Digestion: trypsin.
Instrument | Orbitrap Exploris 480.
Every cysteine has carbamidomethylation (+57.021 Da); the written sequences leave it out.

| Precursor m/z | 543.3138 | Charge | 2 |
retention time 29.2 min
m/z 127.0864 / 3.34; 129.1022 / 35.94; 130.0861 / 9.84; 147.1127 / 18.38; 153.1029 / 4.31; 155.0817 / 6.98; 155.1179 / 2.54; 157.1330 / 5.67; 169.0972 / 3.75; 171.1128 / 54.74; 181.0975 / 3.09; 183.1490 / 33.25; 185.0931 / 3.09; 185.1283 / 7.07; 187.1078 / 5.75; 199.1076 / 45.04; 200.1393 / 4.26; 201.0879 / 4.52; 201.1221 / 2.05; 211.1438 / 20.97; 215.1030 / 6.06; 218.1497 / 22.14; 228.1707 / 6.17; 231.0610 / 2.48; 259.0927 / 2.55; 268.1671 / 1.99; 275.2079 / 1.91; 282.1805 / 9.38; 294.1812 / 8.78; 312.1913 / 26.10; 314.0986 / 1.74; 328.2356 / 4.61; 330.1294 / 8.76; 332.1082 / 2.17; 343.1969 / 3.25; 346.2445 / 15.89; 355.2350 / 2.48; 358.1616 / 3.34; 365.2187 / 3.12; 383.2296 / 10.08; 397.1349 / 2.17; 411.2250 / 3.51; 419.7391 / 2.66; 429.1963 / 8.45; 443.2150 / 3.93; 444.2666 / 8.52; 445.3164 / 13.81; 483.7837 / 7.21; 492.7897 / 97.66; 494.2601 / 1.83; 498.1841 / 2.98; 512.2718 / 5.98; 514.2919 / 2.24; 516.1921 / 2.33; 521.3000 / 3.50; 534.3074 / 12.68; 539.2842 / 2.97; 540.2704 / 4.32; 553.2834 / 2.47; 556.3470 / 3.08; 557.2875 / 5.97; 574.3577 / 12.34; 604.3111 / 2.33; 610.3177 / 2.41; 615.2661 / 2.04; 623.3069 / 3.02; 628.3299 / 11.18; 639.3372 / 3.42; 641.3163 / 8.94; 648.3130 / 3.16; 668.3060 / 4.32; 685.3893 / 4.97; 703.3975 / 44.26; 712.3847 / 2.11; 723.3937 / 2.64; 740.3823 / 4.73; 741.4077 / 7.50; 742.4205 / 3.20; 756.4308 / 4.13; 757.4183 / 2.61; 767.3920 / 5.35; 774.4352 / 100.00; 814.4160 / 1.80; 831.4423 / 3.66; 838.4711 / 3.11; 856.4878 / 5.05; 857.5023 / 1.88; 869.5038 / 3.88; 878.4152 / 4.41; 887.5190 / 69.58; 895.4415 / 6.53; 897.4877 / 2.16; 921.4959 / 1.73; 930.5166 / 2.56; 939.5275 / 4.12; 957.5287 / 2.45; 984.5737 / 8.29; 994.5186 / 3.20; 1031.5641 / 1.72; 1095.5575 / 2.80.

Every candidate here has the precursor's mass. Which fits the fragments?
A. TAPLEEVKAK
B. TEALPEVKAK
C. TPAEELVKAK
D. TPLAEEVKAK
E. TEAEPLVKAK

Answer D: TPLAEEVKAK. Matched b and y fragment ions: 13 for A, 11 for B, 12 for C, 17 for D and 9 for E.

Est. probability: 99%
Fragment matches: 129.1022 = y1-18 | 130.0861 = y1-17 | 147.1127 = y1 | 157.1330 = internal LA-28 | 171.1128 = a2 | 181.0975 = b2-18 | 183.1490 = internal PL-28 | 185.1283 = internal LA | 199.1076 = b2 | 200.1393 = y2-18 | 201.0879 = internal AE | 201.1221 = y2-17 | 211.1438 = internal PL | 218.1497 = y2 | 228.1707 = internal VK | 259.0927 = internal EE | 282.1805 = internal PLA | 294.1812 = b3-18 | 312.1913 = b3 | 328.2356 = y3-18 | 330.1294 = internal AEE | 343.1969 = y6-18(2+) | 346.2445 = y3 | 355.2350 = a4 | 358.1616 = internal EEV | 365.2187 = b4-18 | 383.2296 = b4 | 411.2250 = internal PLAE | 429.1963 = internal AEEV | 443.2150 = internal LAEE | 444.2666 = y8(2+) | 445.3164 = y4 | 483.7837 = y9-18(2+) | 492.7897 = y9(2+) | 494.2601 = b5-18 | 512.2718 = b5 | 534.3074 = prec-18(2+) | 540.2704 = internal PLAEE | 556.3470 = y5-18 | 574.3577 = y5 | 623.3069 = b6-18 | 639.3372 = internal PLAEEV | 641.3163 = b6 | 685.3893 = y6-18 | 703.3975 = y6 | 712.3847 = a7 | 740.3823 = b7 | 756.4308 = y7-18 | 774.4352 = y7 | 869.5038 = y8-18 | 887.5190 = y8 | 921.4959 = b9-18 | 984.5737 = y9